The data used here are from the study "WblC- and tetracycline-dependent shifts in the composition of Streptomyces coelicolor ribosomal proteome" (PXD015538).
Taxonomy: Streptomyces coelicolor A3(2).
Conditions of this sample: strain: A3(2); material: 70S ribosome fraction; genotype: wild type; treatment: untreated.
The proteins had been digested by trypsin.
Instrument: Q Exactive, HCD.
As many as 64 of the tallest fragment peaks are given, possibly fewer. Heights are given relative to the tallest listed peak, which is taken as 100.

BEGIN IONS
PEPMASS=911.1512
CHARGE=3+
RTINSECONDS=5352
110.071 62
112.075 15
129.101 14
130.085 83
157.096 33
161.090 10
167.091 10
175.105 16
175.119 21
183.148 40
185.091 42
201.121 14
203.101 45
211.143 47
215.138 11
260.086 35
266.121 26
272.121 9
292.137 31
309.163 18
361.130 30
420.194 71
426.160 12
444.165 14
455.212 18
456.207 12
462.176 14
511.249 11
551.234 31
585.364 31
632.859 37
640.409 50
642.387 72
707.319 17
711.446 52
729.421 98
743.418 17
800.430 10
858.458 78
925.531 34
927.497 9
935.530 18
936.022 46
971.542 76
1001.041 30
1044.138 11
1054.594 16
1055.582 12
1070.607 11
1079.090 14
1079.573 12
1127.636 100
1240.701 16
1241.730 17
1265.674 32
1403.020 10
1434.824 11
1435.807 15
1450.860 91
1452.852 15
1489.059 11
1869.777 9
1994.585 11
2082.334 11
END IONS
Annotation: 175.119 (y1 +R); 585.364 (y5); 642.387 (y6 +G); 729.421 (y7 +S); 858.458 (y8 +E); 971.542 (y9 +L); 1070.607 (y10 +V); 1127.636 (y11 +G); 1240.701 (y12 +L); 1450.860 (y14 +PL); 935.530 (y18^2+); 1001.041 (y19^2+ +M); 1079.090 (y21^2+ +GV); 203.101 (b2 +TT); 462.176 (b5 +SGD); 185.091 (b2-H2O); 272.121 (b3-H2O); 444.165 (b5-H2O); 175.105 (a2); 129.101 (int. GV-CO); 157.096 (int. GV); 183.148 (int. PL-CO); 201.121 (int. VT); 211.143 (int. PL); 215.138 (int. TI); 260.086 (int. SGD); 266.121 (int. HQ); 292.137 (int. PGH); 361.130 (int. TSGD); 420.194 (int. PGHQ); 110.071 (imm H)
Putative peptide: TTSGDIGVMPGHQPLLGVLESGPVTIR
Posterior probability: 99%
From protein: ATP synthase epsilon chain (atpC, P0A2Z6); Taxon: Streptomyces coelicolor; Residues the ladder does not order: S3-D5, G7-V8, P10-Q13, P14-L15, P23-I26